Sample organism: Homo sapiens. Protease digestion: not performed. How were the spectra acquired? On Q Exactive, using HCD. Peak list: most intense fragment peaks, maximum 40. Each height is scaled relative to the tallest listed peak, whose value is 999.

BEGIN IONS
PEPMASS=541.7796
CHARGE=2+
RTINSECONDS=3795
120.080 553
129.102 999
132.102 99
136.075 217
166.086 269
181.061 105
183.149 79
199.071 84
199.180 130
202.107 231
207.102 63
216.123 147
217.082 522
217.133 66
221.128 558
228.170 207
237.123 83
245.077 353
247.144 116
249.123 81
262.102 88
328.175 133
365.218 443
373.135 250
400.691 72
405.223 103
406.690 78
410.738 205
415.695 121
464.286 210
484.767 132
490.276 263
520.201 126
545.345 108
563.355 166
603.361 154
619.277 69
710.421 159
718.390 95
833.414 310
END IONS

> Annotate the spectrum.
166.086 is y1, 237.123 is y2, 365.218 is y3, 464.286 is y4, 563.355 is y5, 710.421 is y6, 245.077 is b2, 373.135 is b3, 520.201 is b4, 619.277 is b5, 217.082 is a2, 120.080 is Imm-F

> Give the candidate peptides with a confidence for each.
DEQFVVKAF
Conf.: very high, 99%

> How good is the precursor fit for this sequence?
The computed m/z is 541.7795; the error is therefore +0.2 ppm.

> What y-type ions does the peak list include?
y1, y2, y3, y4, y5 and y6.

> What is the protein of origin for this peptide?
Zinc phosphodiesterase ELAC protein 1 (ELAC1, Q9H777), residues 170 to 178.

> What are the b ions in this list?
b2, b3, b4 and b5.